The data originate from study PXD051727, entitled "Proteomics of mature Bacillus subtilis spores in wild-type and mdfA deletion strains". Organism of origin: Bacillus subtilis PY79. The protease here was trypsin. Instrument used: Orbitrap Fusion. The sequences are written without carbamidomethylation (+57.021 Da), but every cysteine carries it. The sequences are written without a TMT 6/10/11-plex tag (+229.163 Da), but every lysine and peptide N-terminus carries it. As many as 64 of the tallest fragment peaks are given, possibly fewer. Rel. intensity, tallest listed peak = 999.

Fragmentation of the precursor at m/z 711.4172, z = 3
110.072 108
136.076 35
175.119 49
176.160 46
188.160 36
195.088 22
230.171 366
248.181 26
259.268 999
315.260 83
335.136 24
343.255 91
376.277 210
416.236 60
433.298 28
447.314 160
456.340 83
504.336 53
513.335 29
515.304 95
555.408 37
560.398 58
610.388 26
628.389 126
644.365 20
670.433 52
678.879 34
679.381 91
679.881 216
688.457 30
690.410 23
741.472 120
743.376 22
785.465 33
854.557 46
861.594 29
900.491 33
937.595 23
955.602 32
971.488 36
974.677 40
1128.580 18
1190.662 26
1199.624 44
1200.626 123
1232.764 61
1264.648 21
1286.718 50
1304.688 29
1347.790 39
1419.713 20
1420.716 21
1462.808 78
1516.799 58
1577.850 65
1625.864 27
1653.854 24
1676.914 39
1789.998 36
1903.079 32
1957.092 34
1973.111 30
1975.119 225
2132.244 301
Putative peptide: ILVDDDEELKQK
Posterior probability: 99%
Chemical formula: C86[13C]12H165N18[15N]3O30
Monoisotopic mass: 2131.2345 Da
Precursor error: -2.2 ppm
Bond coverage: 10 of 11
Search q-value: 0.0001
Protein match: Ribonuclease R (rnr, O32231)
Residues: 377-388
Order not fixed by the main ion series: none
Identified fragments:
110.072 108 ?
136.076 35 ?
175.119 49 ?
176.160 46 ?
188.160 36 ?
195.088 22 ?
230.171 366 intact tag
248.181 26 ?
259.268 999 ?
315.260 83 a1
335.136 24 ?
343.255 91 b1
376.277 210 y1
416.236 60 ?
433.298 28 ?
447.314 160 ?
456.340 83 b2
504.336 53 y2
513.335 29 ?
515.304 95 ?
555.408 37 b3
560.398 58 ?
610.388 26 ?
628.389 126 ?
644.365 20 ?
670.433 52 b4
678.879 34 ?
679.381 91 ?
679.881 216 ?
688.457 30 ?
690.410 23 ?
741.472 120 ?
743.376 22 ?
785.465 33 b5
854.557 46 ?
861.594 29 y3
900.491 33 b6
937.595 23 ?
955.602 32 ?
971.488 36 ?
974.677 40 y4
1128.580 18 ?
1190.662 26 ?
1199.624 44 ?
1200.626 123 ?
1232.764 61 y6
1264.648 21 ?
1286.718 50 ?
1304.688 29 ?
1347.790 39 y7
1419.713 20 ?
1420.716 21 ?
1462.808 78 y8
1516.799 58 ?
1577.850 65 y9
1625.864 27 ?
1653.854 24 ?
1676.914 39 y10
1789.998 36 y11
1903.079 32 ?
1957.092 34 ?
1973.111 30 ?
1975.119 225 ?
2132.244 301 prec